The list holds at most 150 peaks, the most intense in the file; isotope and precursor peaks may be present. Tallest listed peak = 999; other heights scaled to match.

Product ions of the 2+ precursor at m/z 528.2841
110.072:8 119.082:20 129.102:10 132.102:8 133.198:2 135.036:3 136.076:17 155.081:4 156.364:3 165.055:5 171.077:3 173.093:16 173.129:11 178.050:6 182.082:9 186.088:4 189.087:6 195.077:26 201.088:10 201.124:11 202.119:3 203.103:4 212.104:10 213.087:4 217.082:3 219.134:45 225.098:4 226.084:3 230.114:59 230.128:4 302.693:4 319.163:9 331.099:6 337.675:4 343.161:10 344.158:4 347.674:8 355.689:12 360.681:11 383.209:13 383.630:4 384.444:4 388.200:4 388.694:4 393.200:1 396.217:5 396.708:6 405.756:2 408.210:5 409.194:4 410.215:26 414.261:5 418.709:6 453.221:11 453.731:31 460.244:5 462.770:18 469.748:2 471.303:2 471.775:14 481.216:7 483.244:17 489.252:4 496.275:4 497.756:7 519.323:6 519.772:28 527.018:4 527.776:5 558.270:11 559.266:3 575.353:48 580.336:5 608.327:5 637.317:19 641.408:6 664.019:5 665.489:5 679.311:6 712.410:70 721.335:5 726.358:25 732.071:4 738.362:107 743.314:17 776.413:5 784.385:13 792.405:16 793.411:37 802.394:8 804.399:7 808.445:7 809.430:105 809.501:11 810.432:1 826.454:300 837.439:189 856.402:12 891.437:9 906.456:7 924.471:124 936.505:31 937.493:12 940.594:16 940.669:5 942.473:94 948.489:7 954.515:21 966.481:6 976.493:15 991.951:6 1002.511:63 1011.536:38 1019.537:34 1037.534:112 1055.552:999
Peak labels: 110.072 H immonium, 132.102 y1, 201.124 y2-H2O, 202.119 a2, 212.104 b2-H2O, 213.087 b2-NH3, 219.134 y2, 230.114 b2, 319.163 b5(2+), 344.158 b3, 360.681 b6-H2O(2+), 408.210 internal NHR, 410.215 b7-H2O(2+), 453.221 a4, 453.731 b8-H2O(2+), 481.216 b4, 519.772 prec-NH3(2+), 575.353 y5, 637.317 b5, 712.410 y6, 721.335 b6-NH3, 738.362 b6, 808.445 y7-H2O, 809.430 y7-NH3, 810.432 y7-NH3 M+1, 826.454 y7, 837.439 b7, 906.456 b8-H2O, 924.471 b8, 936.505 y8-H2O, 937.493 y8-NH3, 954.515 y8
Sequences that fit:
#1 TQNHRTVSL, 99%
Mods: none | Monoisotopic mass: 1054.5520 Da | Mass error: +1.6 ppm | Share of listed intensity explained: 40% | Backbone bonds with an ion: 8 of 8 | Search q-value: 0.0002 | Protein match: fMet-Leu-Phe receptor (FPR1, P21462) | Residues: 133-141 | Species: Homo sapiens | Observed mass: 1054.554 Da

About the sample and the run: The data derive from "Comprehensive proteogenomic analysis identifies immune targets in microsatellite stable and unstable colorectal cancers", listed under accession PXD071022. The sample was obtained from Homo sapiens. Frozen tumour tissue was homogenised and lysed in CHAPS. MHC I complexes were immunoprecipitated with W6/32, eluted with acid and peptides desalted on C18 stage tips. Runs used a nanoLC Aurora 25 cm C18 column with a 106 min gradient on an Orbitrap Ascend in DDA mode. The sample: material: primary tumor tissue (colon); clinical group: colorectal signet ring cell carcinoma; extract: HLA class I peptides (W6/32 immunoprecipitation). Take into account that no protease digestion was applied to these peptides. Spectrometer: Orbitrap Ascend.